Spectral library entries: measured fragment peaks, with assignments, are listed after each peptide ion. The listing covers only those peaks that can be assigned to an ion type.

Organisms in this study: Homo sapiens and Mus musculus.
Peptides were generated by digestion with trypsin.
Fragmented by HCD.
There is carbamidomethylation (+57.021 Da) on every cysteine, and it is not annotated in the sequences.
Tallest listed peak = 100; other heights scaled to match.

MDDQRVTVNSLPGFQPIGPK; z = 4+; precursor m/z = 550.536
120.081 (100)(Imm-F)  129.102 (56)(y1-H2O)  130.086 (24)(y1-NH3)
147.112 (62)(y1)  244.167 (18)(y2)  301.187 (21)(y3)
470.766 (71)(y9++)  511.325 (48)(y5)  530.241 (16)(b9++)
564.758 (19)(b10-H2O++)  565.257 (31)(b10-NH3++)  573.767 (21)(b10++)
646.269 (19)(b5)  745.328 (19)(b6)  828.371 (15)(b7-H2O)
843.473 (43)(y8)  846.385 (17)(b7)  928.432 (19)(b8-NH3)
940.528 (77)(y9)  1146.512 (15)(b10)  1259.625 (16)(b11)
Probability correct: 0.99

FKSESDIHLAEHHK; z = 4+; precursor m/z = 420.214
110.071 (67)(Imm-H)  120.081 (62)(Imm-F)  129.102 (100)(y1-H2O)
130.086 (9)(y1-NH3)  147.113 (13)(y1)  189.087 (21)(int(SE-CO))
217.082 (7)(int(SE))  251.150 (6)(int(IH))  266.162 (7)(y2-H2O)
276.172 (8)(b2)  284.172 (12)(y2)  291.155 (5)(y7+++)
328.849 (11)(y8+++)  367.706 (7)(y6++)  427.218 (7)(y7-H2O++)
436.230 (15)(y7++)  550.275 (6)(y4)  593.799 (20)(y10++)
621.309 (13)(y5)  649.317 (6)(y11-H2O++)  649.817 (9)(y11-NH3++)
694.305 (6)(b6)  734.394 (12)(y6)
Probability correct: 0.99

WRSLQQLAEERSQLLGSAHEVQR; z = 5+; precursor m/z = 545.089
110.071 (19)(Imm-H)  159.092 (12)(Imm-W)  171.113 (8)(int(LG))
173.129 (15)(int(SL-CO))  175.119 (24)(y1)  185.129 (9)(int(LA))
201.122 (14)(int(SL))  327.672 (10)(b5-NH3++)  334.677 (28)(y5++)
336.186 (14)(b5++)  391.702 (10)(b6-NH3++)  400.215 (11)(b6++)
402.245 (13)(y3)  442.219 (16)(y8++)  498.767 (10)(y9++)
531.287 (25)(y4)  537.284 (30)(y14+++)  543.305 (22)(b4)
580.302 (31)(y15+++)  603.977 (100)(y16+++)  641.674 (30)(y17+++)
654.340 (11)(b5-NH3)  668.348 (25)(y5)  671.365 (35)(b5)
799.422 (34)(b6)  883.435 (34)(y8)  905.464 (17)(y16++)
996.528 (10)(y9)
Probability correct: 0.99